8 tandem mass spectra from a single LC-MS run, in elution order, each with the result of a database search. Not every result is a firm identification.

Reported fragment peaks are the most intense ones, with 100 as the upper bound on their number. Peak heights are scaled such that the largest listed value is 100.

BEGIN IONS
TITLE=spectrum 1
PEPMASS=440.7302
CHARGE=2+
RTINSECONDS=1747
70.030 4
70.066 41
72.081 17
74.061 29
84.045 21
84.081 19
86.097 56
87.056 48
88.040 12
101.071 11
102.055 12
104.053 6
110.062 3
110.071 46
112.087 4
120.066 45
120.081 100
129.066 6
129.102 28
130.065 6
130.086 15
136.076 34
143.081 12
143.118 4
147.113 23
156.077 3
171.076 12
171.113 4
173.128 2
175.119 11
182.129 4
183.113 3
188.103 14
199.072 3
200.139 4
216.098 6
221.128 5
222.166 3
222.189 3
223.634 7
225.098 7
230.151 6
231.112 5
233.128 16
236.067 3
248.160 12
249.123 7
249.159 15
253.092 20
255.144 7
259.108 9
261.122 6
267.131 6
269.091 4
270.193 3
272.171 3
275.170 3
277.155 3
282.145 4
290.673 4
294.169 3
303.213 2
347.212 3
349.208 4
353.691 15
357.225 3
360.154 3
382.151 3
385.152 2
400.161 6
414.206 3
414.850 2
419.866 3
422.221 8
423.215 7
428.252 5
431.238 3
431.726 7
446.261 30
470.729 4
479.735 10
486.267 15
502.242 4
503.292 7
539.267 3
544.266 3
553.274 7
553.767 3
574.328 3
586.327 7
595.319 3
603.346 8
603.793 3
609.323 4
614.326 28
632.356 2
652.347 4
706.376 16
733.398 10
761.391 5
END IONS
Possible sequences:
#1 RISEQFT [low, 50%]
#2 none of these [low, 50%]
Neutral mass: 879.446 Da
Peak annotations: 74.061 is immonium T | 84.045 is immonium E-18 | 86.097 is immonium L/I | 101.071 is immonium Q | 102.055 is y1-18 | 112.087 is immonium R-17 | 120.066 is y1 | 120.081 is immonium F | 249.123 is y2-18 | 267.131 is y2 | 270.193 is b2 | 357.225 is b3 | 431.726 is prec-18^2 | 486.267 is b4 | 586.327 is a5 | 614.326 is b5 | 733.398 is a6 | 761.391 is b6

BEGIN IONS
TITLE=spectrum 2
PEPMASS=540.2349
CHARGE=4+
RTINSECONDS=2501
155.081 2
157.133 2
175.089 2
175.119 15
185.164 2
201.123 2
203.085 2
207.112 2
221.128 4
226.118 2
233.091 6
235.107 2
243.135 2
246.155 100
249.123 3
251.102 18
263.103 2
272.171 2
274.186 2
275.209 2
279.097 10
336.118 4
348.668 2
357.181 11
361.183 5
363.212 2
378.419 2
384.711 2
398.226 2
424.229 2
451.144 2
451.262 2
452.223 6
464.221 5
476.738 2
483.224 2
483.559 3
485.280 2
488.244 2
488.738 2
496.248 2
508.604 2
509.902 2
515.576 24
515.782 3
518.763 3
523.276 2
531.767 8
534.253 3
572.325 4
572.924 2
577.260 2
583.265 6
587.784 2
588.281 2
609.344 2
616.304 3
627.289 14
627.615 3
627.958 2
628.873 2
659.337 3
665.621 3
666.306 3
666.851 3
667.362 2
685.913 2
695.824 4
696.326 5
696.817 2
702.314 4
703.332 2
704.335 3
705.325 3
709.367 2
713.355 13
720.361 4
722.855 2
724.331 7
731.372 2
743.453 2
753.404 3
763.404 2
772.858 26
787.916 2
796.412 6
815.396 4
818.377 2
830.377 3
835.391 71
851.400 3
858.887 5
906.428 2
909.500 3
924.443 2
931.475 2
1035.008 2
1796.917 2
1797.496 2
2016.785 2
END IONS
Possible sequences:
#1 YDYGDPGHWDRYHYSAR [very high, 99%]
Modified residues: none; Formula: C98H124N28O29; Source protein: Protein transport protein Sec16A (SEC16A, O15027); Neutral mass: 2156.910 Da; Termini: one end was not made by the enzyme; Order taken from the database: R11-H13, Y14-S15
Peak annotations: 155.081 is PG internal | 175.119 is y1 | 246.155 is y2 | 251.102 is a2 | 279.097 is b2 | 336.118 is DYG internal | 451.144 is DYGD internal | 464.221 is y10^3 | 476.738 is y7^2 | 483.224 is y11^3 | 483.559 is y11^3 isotope | 496.248 is y4 | 515.576 is y12^3 | 534.253 is y8^2 | 572.924 is y14^3 | 627.289 is y9^2 | 665.621 is y16^3 | 695.824 is y10^2 | 696.326 is y10^2 isotope | 724.331 is y11^2 | 772.858 is y12^2 | 830.377 is y13^2 | 858.887 is y14^2

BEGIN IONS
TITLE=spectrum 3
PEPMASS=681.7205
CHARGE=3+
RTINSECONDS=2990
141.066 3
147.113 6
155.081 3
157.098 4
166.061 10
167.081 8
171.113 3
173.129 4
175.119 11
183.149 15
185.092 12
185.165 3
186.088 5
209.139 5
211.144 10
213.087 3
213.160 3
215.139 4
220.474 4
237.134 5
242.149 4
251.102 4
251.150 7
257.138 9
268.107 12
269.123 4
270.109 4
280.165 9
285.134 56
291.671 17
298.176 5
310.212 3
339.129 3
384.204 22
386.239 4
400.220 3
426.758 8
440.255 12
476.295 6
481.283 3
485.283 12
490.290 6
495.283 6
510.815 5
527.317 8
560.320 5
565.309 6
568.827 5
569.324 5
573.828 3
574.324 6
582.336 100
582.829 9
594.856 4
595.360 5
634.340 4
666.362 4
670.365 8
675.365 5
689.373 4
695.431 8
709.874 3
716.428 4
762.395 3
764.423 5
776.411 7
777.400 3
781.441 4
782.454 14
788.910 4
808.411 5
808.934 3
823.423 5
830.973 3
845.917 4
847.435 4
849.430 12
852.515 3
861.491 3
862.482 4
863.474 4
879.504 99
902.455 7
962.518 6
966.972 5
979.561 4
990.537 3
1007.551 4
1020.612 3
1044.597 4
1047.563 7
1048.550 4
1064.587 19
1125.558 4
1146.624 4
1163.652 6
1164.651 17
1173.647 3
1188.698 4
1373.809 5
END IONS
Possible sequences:
#1 FHVGKTPIVGQPSIPGGPVR [very high, 99%]
Modified residues: none; Formula: C94H151N27O24; Source protein: Alpha-2-HS-glycoprotein (AHSG, P12763); Neutral mass: 2042.140 Da; Termini: one end was not made by the enzyme; Order taken from the database: F1-H2, G4-K5, P7-I8, G16-V19
Peak annotations: 155.081 is PG internal | 157.098 is VG internal | 167.081 is PS-18 internal | 175.119 is y1 | 183.149 is PI-28 internal | 185.092 is PS internal | 185.165 is IV-28 internal | 186.088 is GQ internal | 209.139 is HV-28 internal | 211.144 is PI internal | 213.160 is IV internal | 237.134 is HV internal | 257.138 is a2 | 280.165 is PSI-18 internal | 285.134 is b2 | 291.671 is y6^2 | 298.176 is PSI internal | 310.212 is PIV internal | 384.204 is b3 | 386.239 is VGKT internal | 440.255 is y9^2 | 481.283 is b9-18^2 | 485.283 is y5 | 490.290 is b9^2 | 495.283 is y10-18^2 | 565.309 is y6-17 | 569.324 is b5 | 573.828 is b11-18^2 | 574.324 is b11-17^2 | 582.336 is y6 | 582.829 is b11^2 | 666.362 is b13-17^2 | 670.365 is b6 | 695.431 is y7 | 782.454 is y8 | 861.491 is y9-18 | 862.482 is b8-18 | 863.474 is b8-17 | 879.504 is y9 | 979.561 is b9 | 990.537 is y10-17 | 1007.551 is y10 | 1047.563 is y11-17 | 1064.587 is y11 | 1146.624 is b11-18 | 1163.652 is y12 | 1164.651 is b11 | 1373.809 is y14

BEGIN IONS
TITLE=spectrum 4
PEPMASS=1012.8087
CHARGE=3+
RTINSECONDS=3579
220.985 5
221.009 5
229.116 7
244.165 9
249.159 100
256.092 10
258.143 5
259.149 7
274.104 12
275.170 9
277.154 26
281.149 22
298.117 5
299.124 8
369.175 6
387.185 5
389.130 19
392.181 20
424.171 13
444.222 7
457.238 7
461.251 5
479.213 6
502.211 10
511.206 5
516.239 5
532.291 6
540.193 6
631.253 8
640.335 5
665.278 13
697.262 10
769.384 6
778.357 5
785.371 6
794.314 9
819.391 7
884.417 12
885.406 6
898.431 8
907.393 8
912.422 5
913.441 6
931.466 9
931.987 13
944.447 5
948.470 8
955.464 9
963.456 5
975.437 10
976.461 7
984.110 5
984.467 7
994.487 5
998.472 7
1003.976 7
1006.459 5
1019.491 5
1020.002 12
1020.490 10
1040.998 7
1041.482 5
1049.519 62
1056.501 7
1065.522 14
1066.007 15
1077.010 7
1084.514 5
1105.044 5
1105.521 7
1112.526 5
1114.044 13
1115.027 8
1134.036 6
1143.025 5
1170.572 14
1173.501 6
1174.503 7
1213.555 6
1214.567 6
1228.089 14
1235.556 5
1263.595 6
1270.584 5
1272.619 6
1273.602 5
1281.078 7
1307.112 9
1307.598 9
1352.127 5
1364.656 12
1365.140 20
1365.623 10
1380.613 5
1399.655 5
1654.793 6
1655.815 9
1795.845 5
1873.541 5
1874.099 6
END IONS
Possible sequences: no reliable match
Neutral mass: 3035.404 Da

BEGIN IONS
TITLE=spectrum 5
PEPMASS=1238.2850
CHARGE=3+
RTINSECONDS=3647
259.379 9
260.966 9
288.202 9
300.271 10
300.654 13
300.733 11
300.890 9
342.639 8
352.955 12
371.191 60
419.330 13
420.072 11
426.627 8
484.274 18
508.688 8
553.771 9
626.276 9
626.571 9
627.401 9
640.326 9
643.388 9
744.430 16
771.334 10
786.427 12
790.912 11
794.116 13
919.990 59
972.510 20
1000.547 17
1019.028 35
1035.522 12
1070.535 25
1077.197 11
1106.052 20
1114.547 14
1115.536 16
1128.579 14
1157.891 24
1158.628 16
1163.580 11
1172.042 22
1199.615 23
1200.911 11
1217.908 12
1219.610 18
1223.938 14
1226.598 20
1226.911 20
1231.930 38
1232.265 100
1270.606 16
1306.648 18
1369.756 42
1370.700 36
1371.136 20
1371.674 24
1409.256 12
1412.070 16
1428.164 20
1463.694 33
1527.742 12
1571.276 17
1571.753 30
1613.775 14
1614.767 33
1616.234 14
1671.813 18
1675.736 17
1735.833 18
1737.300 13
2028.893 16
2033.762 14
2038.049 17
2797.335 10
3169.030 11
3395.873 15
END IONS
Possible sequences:
#1 LQELSSKADEASELACPTPKEDGLAQQQTQLNLR picked at isotope +1 [very high, 99%]
Modified residues: none; Formula: C155H259N45O58S; Source protein: Fatty acid synthase (FASN, P49327); Neutral mass: 3711.833 Da (M+1 peak); Order taken from the database: L1-Q2, E10-L14, P17-T18, P19-E21, G23-Q26, Q30-N32, L33-R34
Peak annotations: 288.202 is y2 | 371.191 is b3 | 484.274 is b4 | 640.326 is b6-18 | 643.388 is y5 | 744.430 is y6 | 786.427 is b7 | 919.990 is y16^2 | 972.510 is b9 | 1000.547 is y8 | 1019.028 is y18^2 | 1070.535 is y19^2 | 1106.052 is y20^2 | 1114.547 is b21^2 | 1172.042 is b22^2 | 1231.930 is prec-18^3 | 1232.265 is prec-17^3 | 1369.756 is y12 | 1370.700 is y25^2 | 1428.164 is y26^2 | 1463.694 is y27^2 | 1527.742 is y28^2 | 1571.276 is y29^2 | 1614.767 is y30^2 | 1735.833 is y32^2

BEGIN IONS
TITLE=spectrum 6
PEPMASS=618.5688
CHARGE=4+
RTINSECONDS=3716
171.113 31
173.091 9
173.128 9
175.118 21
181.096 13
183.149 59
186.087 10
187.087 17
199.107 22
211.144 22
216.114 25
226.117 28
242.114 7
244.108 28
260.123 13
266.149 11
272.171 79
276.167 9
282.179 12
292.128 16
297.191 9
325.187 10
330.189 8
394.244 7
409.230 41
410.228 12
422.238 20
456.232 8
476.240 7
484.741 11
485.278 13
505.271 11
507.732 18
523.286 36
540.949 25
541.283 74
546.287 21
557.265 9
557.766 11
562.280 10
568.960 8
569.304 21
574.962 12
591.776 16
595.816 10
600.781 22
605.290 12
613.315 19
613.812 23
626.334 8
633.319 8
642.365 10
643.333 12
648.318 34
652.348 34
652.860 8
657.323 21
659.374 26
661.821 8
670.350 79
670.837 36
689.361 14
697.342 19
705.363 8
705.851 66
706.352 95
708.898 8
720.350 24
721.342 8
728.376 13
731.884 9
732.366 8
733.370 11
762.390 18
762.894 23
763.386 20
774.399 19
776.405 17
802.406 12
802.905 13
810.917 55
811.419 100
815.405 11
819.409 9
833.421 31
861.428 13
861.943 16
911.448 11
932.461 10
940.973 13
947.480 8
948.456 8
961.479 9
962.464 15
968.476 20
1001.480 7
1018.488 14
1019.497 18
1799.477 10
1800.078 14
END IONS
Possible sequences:
#1 RENFCNIHVSLVPQLSATGEQK picked at isotope +1 [high, 85%]
#2 none of these [very low, 15%]
Modified residues: none; Formula: C106H172N32O34S; Source protein: CTP synthase 2 (CTPS2, Q9NRF8); Neutral mass: 2470.246 Da (M+1 peak); Order taken from the database: R1-H8, V12-Q14, T18-K22
Peak annotations: 507.732 is b8^2 | 557.265 is b9^2 | 557.766 is b9^2 isotope | 562.280 is y5 | 591.776 is b10-18^2 | 600.781 is b10^2 | 613.315 is b16^3 | 613.812 is prec-18^4 | 633.319 is y6 | 648.318 is b11-18^2 | 657.323 is b11^2 | 720.350 is y7 | 819.409 is b14^2

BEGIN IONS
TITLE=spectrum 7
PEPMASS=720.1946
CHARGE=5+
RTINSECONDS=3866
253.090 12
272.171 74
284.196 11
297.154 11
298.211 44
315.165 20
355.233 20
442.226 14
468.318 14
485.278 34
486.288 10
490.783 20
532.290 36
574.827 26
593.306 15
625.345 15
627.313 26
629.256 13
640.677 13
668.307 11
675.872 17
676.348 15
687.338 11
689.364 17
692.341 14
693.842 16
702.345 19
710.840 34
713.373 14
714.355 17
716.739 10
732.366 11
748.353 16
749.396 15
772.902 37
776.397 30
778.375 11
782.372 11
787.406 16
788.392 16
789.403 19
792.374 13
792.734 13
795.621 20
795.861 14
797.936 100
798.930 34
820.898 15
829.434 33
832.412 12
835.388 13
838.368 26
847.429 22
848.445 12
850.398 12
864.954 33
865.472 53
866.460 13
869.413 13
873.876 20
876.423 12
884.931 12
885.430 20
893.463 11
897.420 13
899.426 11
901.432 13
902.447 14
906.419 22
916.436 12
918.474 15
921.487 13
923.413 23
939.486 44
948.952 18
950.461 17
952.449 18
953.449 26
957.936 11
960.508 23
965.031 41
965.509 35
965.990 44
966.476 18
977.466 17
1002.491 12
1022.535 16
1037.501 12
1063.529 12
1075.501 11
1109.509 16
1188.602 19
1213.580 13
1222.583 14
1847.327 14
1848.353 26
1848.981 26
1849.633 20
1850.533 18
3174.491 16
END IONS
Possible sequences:
#1 LALLGLAQPSEKPSSPSPDLPFTTPAPKKPGNPSR picked at isotope +1 [high, 85%]
#2 none of these [very low, 15%]
Modified residues: none; Formula: C162H263N43O49; Source protein: Cyanocobalamin reductase / alkylcobalamin dealkylase (MMACHC, Q9Y4U1); Neutral mass: 3595.937 Da (M+1 peak); Order taken from the database: L1-L3, L4-G5, L6-Q8, P9-S17, P18-L20, P25-A26, P27-K29, P30-R35
Peak annotations: 298.211 is b3 | 468.318 is b5 | 490.783 is y9^2 | 532.290 is y15^3 | 574.827 is y11^2 | 625.345 is y12^2 | 627.313 is y6 | 640.677 is y18^3 | 675.872 is y13^2 | 749.396 is y14^2 | 797.936 is y15^2 | 939.486 is y27^3 | 960.508 is y18^2

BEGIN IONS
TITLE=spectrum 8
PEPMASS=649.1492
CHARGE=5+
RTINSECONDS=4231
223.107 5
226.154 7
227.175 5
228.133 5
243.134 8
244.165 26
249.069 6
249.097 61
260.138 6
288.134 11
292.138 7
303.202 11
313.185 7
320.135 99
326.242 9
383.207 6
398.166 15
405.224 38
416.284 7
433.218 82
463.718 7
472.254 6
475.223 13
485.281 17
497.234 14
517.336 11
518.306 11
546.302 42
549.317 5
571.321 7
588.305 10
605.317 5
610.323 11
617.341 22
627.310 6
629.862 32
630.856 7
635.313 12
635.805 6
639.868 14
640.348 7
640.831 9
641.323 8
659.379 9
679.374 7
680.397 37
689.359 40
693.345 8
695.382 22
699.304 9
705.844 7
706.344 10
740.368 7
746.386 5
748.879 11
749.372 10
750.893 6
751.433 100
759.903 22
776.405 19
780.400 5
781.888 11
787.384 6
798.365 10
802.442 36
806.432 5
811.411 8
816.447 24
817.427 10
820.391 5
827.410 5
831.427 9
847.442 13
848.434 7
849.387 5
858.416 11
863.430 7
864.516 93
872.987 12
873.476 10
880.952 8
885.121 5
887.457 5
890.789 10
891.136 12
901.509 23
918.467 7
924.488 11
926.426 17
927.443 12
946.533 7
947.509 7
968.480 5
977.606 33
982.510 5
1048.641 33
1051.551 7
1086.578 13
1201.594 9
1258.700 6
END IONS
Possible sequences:
#1 WTLAVPGRGSDEVQILEMPSKTSVCALKPK picked at isotope +1 [high, 90%]
Modified residues: none; Formula: C143H238N38O43S2; Source protein: Guanine nucleotide-binding protein subunit beta-like protein 1 (GNB1L, Q9BYB4); Neutral mass: 3240.710 Da (M+1 peak); Order taken from the database: W1-T2, P6-E12, V13-Q14, P19-K21, T22-K28, P29-K30
Peak annotations: 226.154 is y2-18 | 244.165 is y2 | 260.138 is a2 | 288.134 is b2 | 383.207 is b3-18 | 472.254 is b4 | 571.321 is b5 | 629.862 is y12^2 | 635.313 is b12^2 | 695.382 is y13^2 | 740.368 is b14-17^2 | 748.879 is b14^2 | 750.893 is y14-18^2 | 759.903 is y14^2 | 816.447 is y15^2 | 872.987 is y16^2 | 946.533 is y9 | 947.509 is y27^3

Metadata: The sample analysed here came from Homo sapiens. Recorded for this sample: strain: HEK293; material: cell lysate; extract: GFP-Trap affinity pull-down. Enzyme: trypsin. Instrument: Q Exactive HF-X (fragmentation by HCD).